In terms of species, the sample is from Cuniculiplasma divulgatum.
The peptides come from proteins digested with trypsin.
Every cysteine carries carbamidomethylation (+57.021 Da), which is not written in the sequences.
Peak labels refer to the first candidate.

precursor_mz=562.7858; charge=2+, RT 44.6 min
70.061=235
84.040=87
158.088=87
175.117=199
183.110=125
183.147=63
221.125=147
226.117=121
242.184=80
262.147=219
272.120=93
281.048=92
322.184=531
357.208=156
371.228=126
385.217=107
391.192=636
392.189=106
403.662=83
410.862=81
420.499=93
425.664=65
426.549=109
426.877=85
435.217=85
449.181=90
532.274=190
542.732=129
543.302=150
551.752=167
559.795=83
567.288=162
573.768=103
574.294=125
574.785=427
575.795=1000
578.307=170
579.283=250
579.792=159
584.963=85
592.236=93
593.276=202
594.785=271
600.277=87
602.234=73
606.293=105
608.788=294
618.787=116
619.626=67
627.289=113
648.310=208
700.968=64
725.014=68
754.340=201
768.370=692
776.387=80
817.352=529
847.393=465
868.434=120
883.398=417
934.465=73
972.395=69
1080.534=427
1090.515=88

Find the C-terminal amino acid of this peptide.
R = arginine.

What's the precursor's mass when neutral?
Applying (m/z − 1.00728) × 2 yields 1123.557 Da.

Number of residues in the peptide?
9 residues long.

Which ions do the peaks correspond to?
y(1)-NH3 158.088, y(1) 175.117, b(2) 242.184, y(2) 322.184, b(3) 357.208, y(4) 600.277, y(6) 768.370, y(7) 883.398

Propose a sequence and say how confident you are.
LKDPAYDFR
Confidence: highly likely

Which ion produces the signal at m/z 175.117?
The ion y(1) gives the peak at m/z 175.117; it corresponds to the last residue (R), charge 1+.

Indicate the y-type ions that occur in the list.
y1, y2, y4, y6 and y7.